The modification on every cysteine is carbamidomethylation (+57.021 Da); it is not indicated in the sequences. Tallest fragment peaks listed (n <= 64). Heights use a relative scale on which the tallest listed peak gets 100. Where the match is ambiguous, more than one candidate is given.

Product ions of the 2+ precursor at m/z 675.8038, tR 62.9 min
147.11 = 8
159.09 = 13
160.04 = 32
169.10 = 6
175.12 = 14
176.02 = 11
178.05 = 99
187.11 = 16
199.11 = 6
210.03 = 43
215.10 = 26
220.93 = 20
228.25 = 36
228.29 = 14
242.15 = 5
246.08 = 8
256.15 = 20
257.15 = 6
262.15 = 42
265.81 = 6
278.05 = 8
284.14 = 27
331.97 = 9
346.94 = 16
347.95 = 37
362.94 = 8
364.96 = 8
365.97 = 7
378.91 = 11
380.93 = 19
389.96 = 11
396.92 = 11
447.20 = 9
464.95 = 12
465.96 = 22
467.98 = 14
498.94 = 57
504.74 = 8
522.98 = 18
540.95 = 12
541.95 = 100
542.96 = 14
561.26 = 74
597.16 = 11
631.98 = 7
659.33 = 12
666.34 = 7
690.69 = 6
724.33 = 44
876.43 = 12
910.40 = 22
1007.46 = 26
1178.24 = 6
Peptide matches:
#1 VDEPWYPSDSR 99%
Precursor error: +3.1 ppm; Intensity explained: 26%; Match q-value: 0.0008; Neutral mass: 1349.593 Da; Order not shown by the fragments: V1-D2, P7-D9
Fragment ions:
147.11 = 8 unknown
159.09 = 13 immonium W
160.04 = 32 unknown
169.10 = 6 unknown
175.12 = 14 y1
176.02 = 11 unknown
178.05 = 99 unknown
187.11 = 16 a2
199.11 = 6 unknown
210.03 = 43 unknown
215.10 = 26 b2
220.93 = 20 unknown
228.25 = 36 unknown
228.29 = 14 unknown
242.15 = 5 unknown
246.08 = 8 unknown
256.15 = 20 unknown
257.15 = 6 unknown
262.15 = 42 y2
265.81 = 6 unknown
278.05 = 8 unknown
284.14 = 27 unknown
331.97 = 9 unknown
346.94 = 16 unknown
347.95 = 37 unknown
362.94 = 8 unknown
364.96 = 8 unknown
365.97 = 7 unknown
378.91 = 11 unknown
380.93 = 19 unknown
389.96 = 11 unknown
396.92 = 11 unknown
447.20 = 9 y7-17^2+
464.95 = 12 unknown
465.96 = 22 unknown
467.98 = 14 unknown
498.94 = 57 unknown
504.74 = 8 unknown
522.98 = 18 unknown
540.95 = 12 unknown
541.95 = 100 unknown
542.96 = 14 unknown
561.26 = 74 y5
597.16 = 11 unknown
631.98 = 7 unknown
659.33 = 12 unknown
666.34 = 7 unknown
690.69 = 6 unknown
724.33 = 44 y6
876.43 = 12 unknown
910.40 = 22 y7
1007.46 = 26 y8
1178.24 = 6 unknown

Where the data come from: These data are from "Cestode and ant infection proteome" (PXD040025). Sample species: Temnothorax nylanderi. Digestion protease: trypsin. Acquisition: HCD on Q Exactive HF.